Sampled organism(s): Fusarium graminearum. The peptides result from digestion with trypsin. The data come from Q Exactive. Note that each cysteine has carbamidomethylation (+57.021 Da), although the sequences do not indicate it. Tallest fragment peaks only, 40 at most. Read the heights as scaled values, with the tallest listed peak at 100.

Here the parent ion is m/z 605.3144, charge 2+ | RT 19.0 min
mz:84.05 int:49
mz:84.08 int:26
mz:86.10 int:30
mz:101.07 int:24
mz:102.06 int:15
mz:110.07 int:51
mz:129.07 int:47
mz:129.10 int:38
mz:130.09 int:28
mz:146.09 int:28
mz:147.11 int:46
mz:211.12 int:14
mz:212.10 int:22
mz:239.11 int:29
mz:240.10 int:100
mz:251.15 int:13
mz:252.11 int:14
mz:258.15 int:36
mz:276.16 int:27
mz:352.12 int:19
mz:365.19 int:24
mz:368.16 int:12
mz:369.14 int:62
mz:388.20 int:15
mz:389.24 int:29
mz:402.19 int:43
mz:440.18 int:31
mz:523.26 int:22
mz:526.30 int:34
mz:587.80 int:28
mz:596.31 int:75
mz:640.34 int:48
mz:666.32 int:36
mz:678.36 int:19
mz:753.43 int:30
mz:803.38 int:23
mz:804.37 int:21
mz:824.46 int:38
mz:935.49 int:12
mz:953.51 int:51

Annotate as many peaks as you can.
240.10 b2-NH3 | 596.31 parent-H2O²⁺ | 369.14 b3-NH3 | 110.07 immonium H | 953.51 y8 | 84.05 immonium E-H2O | 640.34 y5 | 147.11 y1 | 402.19 b7-H2O²⁺ | 129.10 y1-H2O | 824.46 y7 | 258.15 y2-H2O | 666.32 b6-H2O | 526.30 y4 | 440.18 b4-NH3 | 753.43 y6 | 86.10 immonium L/I | 389.24 y3 | 239.11 b2-H2O | 130.09 y1-NH3 | 276.16 y2 | 84.08 immonium K-NH3 | 101.07 a1 | 365.19 internal LNH | 803.38 b7-H2O | 523.26 b9-H2O²⁺ | 804.37 b7-NH3 | 102.06 immonium E | 252.11 internal NH | 251.15 internal HL | 368.16 b3-H2O | 935.49 y8-H2O

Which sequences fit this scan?
QQEALNHLEK
Estimated probability: 0.99